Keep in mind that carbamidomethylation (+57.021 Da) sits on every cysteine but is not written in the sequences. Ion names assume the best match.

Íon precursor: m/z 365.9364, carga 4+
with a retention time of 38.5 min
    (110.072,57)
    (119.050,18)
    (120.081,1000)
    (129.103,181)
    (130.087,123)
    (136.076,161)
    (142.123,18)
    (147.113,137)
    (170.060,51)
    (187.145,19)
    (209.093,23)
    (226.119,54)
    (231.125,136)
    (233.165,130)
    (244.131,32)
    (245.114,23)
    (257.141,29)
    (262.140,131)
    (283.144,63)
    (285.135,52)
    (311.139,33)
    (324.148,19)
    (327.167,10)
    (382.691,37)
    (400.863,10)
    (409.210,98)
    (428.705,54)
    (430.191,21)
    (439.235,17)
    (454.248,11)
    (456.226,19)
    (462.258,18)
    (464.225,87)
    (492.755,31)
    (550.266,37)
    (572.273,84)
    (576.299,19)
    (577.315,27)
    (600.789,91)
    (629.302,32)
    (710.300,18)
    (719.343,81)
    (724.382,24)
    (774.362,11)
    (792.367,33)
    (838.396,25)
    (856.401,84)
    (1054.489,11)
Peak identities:
- H immonium, 110.072
- F immonium, 120.081
- y1-H2O, 129.103
- y1-NH3, 130.087
- Y immonium, 136.076
- y1, 147.113
- a2, 233.165
- y2-H2O, 244.131
- y2-NH3, 245.114
- internal HF-CO, 257.141
- y2, 262.140
- internal FY-CO, 283.144
- internal HF, 285.135
- internal FY, 311.139
- y9^3, 400.863
- y3, 409.210
- y6^2, 428.705
- y7^2, 492.755
- y8^2, 550.266
- y4, 572.273
- y9^2, 600.789
- y5, 719.343
- b6-H2O, 724.382
- y6, 856.401
Possible sequences: {"FITDKHFYFN(deam)K": 0.99}
PTMs: deamidation on N10
Elemental formula: C72H97N15O18
Explained intensity: 79%
Order taken from the database: F1-I2

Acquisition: Species sampled: Homo sapiens. Digested with trypsin. These are HCD spectra.